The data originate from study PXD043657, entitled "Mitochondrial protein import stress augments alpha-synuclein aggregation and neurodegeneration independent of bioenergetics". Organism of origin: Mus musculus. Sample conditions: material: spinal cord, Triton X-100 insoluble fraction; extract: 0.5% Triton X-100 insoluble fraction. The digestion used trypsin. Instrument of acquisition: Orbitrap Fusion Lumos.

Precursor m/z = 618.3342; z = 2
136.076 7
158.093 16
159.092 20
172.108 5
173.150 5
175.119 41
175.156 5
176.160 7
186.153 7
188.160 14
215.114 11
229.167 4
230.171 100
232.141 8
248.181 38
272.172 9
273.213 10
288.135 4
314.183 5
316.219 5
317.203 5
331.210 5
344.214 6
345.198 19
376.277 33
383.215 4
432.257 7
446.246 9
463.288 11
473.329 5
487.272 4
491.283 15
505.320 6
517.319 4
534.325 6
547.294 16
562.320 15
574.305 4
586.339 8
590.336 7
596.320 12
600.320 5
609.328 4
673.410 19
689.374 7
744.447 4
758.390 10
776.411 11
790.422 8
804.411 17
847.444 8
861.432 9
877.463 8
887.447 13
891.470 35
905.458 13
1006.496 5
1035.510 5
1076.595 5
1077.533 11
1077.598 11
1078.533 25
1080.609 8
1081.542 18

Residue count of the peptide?
It has 9 residues.

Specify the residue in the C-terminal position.
Residue: arginine (R).

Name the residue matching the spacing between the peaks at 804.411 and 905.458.
Gap: 101.047 | Match: threonine (T) | Residue mass: 101.048

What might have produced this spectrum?
1. (+229.16)-DTTAWTVGR [99%]

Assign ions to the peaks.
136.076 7 ?
158.093 16 y1-NH3
159.092 20 immonium W
172.108 5 ?
173.150 5 ?
175.119 41 y1
175.156 5 ?
176.160 7 ?
186.153 7 ?
188.160 14 ?
215.114 11 y2-NH3
229.167 4 ?
230.171 100 intact tag
232.141 8 y2
248.181 38 ?
272.172 9 ?
273.213 10 ?
288.135 4 ?
314.183 5 y3-NH3
316.219 5 ?
317.203 5 a1
331.210 5 y3
344.214 6 ?
345.198 19 b1
376.277 33 ?
383.215 4 ?
432.257 7 y4
446.246 9 b2
463.288 11 ?
473.329 5 ?
487.272 4 ?
491.283 15 ?
505.320 6 ?
517.319 4 ?
534.325 6 ?
547.294 16 b3
562.320 15 ?
574.305 4 ?
586.339 8 ?
590.336 7 ?
596.320 12 ?
600.320 5 b4-H2O
609.328 4 precursor-H2O²⁺
673.410 19 ?
689.374 7 y6
744.447 4 ?
758.390 10 ?
776.411 11 a5
790.422 8 y7
804.411 17 b5
847.444 8 ?
861.432 9 ?
877.463 8 a6
887.447 13 b6-H2O
891.470 35 y8
905.458 13 b6
1006.496 5 ?
1035.510 5 ?
1076.595 5 ?
1077.533 11 ?
1077.598 11 ?
1078.533 25 ?
1080.609 8 ?
1081.542 18 ?

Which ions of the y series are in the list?
y1, y2, y3, y4, y6, y7 and y8.